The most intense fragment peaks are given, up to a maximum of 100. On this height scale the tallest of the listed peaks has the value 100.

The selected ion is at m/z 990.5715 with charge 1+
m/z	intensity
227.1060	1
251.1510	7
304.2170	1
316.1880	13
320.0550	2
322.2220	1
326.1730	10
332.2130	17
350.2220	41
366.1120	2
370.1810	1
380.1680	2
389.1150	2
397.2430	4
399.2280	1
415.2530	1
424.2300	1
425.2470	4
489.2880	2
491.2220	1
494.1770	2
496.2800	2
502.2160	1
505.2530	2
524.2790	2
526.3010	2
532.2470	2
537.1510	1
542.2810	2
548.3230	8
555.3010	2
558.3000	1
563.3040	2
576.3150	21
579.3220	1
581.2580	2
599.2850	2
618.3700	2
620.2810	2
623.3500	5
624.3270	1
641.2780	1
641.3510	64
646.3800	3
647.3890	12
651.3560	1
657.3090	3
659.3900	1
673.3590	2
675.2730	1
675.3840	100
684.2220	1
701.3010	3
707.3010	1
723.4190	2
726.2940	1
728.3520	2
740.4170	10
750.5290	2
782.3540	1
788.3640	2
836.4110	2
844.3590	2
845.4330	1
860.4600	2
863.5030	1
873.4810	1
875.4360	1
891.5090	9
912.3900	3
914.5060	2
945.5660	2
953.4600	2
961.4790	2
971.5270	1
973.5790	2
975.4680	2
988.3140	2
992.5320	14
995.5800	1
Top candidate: HLVPEVPTV
Match confidence: 99%
Elemental formula: C46H75N11O13
Monoisotopic mass: 989.5546 Da
Precursor mass error: +9.7 ppm
Protein match: Zinc finger and BTB domain-containing protein 7B (ZBTB7B, O15156)
Position in protein: 218-226
Protein's organism: Homo sapiens
Observed mass: 989.564 Da
Order taken from the database: H1-L2, P4-E5, P7-T8
Identified fragments: b6 675.3840; y6 641.3510; b3 350.2220; b5 576.3150; y3 316.1880; a6 647.3890; y7 740.4170; internal-VPE 326.1730; a5 548.3230; b2 251.1510; y6-H2O 623.3500; internal-VPEV 425.2470; y4-H2O 397.2430; internal-PEVPT 524.2790; b5-H2O 558.3000; internal-PE 227.1060; b8 873.4810; y4 415.2530; a3 322.2220

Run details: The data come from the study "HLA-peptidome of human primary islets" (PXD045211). Material from Homo sapiens was analysed. Sample conditions: material: pancreatic islets; clinical group: non-diabetic donor; treatment: none (untreated); extract: HLA class I-bound peptides (W6/32 immunoprecipitation). Enzyme: none (no digestion step). Data were collected on timsTOF SCP.